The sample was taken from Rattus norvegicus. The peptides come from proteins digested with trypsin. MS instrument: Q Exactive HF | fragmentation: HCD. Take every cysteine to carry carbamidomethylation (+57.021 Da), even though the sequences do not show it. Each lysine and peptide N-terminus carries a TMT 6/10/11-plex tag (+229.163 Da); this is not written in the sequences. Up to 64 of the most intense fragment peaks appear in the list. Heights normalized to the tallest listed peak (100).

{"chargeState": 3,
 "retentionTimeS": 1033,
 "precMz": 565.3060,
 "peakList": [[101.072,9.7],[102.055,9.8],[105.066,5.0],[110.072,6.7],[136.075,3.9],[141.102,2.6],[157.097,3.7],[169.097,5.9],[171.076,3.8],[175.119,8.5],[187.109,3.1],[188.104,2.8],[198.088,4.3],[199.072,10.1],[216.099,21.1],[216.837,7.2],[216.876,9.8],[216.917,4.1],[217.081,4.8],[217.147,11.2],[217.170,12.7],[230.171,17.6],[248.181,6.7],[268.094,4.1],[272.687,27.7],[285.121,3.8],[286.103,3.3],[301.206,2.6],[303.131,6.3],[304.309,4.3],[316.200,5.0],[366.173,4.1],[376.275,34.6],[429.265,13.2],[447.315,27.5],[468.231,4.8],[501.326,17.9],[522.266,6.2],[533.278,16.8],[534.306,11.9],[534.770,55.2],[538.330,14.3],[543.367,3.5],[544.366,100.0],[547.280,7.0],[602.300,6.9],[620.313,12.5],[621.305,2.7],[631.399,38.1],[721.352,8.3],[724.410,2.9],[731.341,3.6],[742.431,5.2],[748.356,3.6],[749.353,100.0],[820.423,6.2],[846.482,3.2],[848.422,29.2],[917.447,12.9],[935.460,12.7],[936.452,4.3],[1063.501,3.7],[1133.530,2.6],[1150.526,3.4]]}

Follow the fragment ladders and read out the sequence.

The 3+ precursor at m/z 565.3060 corresponds to a neutral mass of 1692.896 Da.

y-ion series, C-terminus onward, starting at 19.018 (water plus a proton):
y1 376.275: +357.257 = K(+229.16)
y2 447.315: +71.040 = A
y3 544.366: +97.051 = P
y4 631.399: +87.033 = S
y6 846.482: +215.083 = a gap consistent with N + T, or Q + S
From the last y ion up to MH+: 847.42 = an unread stretch

Reading from the N-terminal end, the b series starts at a proton (1.007):
b? 533.278: +532.271 = an unread stretch
b? 620.313: +87.035 = S
b? 749.353: +129.040 = E
b? 848.422: +99.069 = V
b? 935.460: +87.038 = S
b? 1063.501: +128.041 = Q
b? 1150.526: +87.025 = S
The gap from the last b ion to the whole peptide (MH+, less water) is 525.37, which corresponds to an unread stretch

The steps fix [532.271]SEVSQSPAK, where a mass stands for residues that they leave open.

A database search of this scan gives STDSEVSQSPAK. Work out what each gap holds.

- [+229.1629]-STD: calculated 532.270, observed 532.271
The whole peptide comes to 1692.894 Da, against 1692.896 measured.

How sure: 99%
Ion assignments: 376.28 = y1; 447.32 = y2; 544.37 = y3; 272.69 = y3++; 631.40 = y4; 316.20 = y4++; 846.48 = y6; 533.28 = b3; 620.31 = b4; 749.35 = b5; 848.42 = b6; 935.46 = b7; 1063.50 = b8; 1150.53 = b9; 742.43 = y5-NH3; 602.30 = b4-H2O; 731.34 = b5-H2O; 917.45 = b7-H2O; 1133.53 = b9-NH3; 721.35 = a5; 820.42 = a6; 141.10 = int PA-CO; 169.10 = int PA; 187.11 = int VS; 188.10 = int SQ-CO; 198.09 = int SQ-H2O; 199.07 = int TD-H2O; 216.10 = int SQ; 217.08 = int TD; 285.12 = int SQS-H2O; 303.13 = int SQS; 101.07 = imm. Q; 102.06 = imm. E; 230.17 = cleaved tag